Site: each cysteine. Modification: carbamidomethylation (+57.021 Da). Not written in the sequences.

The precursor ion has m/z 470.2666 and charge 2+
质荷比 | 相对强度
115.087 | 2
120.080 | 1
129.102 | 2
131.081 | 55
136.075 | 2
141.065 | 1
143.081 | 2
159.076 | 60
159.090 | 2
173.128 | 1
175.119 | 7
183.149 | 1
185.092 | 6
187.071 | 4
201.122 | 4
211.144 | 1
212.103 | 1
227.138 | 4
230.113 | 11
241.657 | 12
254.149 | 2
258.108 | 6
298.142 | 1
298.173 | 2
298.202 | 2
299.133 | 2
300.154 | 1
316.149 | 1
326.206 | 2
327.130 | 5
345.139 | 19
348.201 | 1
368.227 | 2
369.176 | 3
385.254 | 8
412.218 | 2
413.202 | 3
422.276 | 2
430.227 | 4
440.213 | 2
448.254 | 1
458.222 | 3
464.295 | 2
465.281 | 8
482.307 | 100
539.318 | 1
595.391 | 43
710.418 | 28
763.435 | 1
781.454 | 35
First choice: SAADLPPIR
ID confidence: 0.99
PTMs: none
Monoisotopic mass: 938.5185 Da
Precursor error: +0.1 ppm
Intensity explained: 90%
Bonds covered: 6 of 8
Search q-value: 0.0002
Residues whose order the peaks leave open: S1-A2, P7-I8
Annotation:
482.31 → y4
159.08 → b2
131.08 → a2
595.39 → y5
781.45 → y7
710.42 → y6
345.14 → b4
241.66 → y4++
230.11 → b3
465.28 → y4-NH3
385.25 → y3
175.12 → y1
258.11 → internal AAD
327.13 → b4-H2O
187.07 → internal AD
430.23 → a5
458.22 → b5
464.30 → y4-H2O
440.21 → b5-H2O
143.08 → internal AA
298.20 → y5++
115.09 → internal AA-CO
368.23 → y3-NH3
183.15 → internal LP-CO
300.15 → internal ADL
212.10 → b3-H2O
211.14 → internal LP
141.07 → b2-H2O

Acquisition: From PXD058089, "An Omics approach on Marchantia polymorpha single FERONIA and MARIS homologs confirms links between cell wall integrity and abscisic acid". Species of origin: Marchantia polymorpha. Sample details: run type: fraction series; material: thallus with rhizoids; pooled conditions: Tak-1, Tak-2, Mpfer-1, Mpmri-1; extract: strong cation exchange fractionation; fraction: SCX fraction 5. The protein sample was treated with trypsin for digestion. Data were collected with HCD fragmentation on Q Exactive Plus.